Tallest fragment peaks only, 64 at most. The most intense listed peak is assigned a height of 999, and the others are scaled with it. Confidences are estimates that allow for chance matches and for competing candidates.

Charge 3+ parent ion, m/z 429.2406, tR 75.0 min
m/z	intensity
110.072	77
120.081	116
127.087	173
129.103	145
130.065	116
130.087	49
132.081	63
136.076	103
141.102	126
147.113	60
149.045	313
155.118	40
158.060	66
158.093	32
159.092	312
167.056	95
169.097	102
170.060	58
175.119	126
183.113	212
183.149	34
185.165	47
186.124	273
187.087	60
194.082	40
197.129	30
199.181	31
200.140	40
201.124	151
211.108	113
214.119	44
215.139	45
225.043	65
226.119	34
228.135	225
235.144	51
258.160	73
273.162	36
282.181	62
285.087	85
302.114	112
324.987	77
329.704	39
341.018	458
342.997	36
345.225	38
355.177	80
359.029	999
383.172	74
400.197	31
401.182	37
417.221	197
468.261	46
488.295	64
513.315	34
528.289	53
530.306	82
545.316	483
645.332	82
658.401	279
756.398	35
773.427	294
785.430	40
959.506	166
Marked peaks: {"129.10": "y1-H2O", "130.09": "y1-NH3", "147.11": "y1", "159.09": "imm. W", "200.14": "a2", "211.11": "b2-NH3", "228.14": "b2", "273.16": "y5^2", "329.70": "y6^2", "400.20": "int. NVW", "401.18": "int. VWD", "488.30": "y4", "528.29": "y5-NH3", "545.32": "y5", "658.40": "y6", "756.40": "y7-NH3", "773.43": "y7", "959.51": "y8"}
Top hit: LNVWDIGGQRK
Certainty: confident
Modified residues: none | Chemical formula: C57H92N18O16 | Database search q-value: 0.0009 | From protein: ADP-ribosylation factor-like protein 3 (Arl3, Q9WUL7) | Position in protein: 63-73 | Stretches of unproven order: L1-N2, G8-R10

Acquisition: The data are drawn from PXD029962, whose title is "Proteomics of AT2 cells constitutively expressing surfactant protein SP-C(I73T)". Species of origin: Mus musculus. Experimental condition: strain: C57BL/6J; material: isolated lung alveolar type 2 cells; genotype: wild type (WT/CreERT). Proteins were subjected to digestion with trypsin. The peptide ions were fragmented by HCD; the mass spectrometer was Q Exactive HF.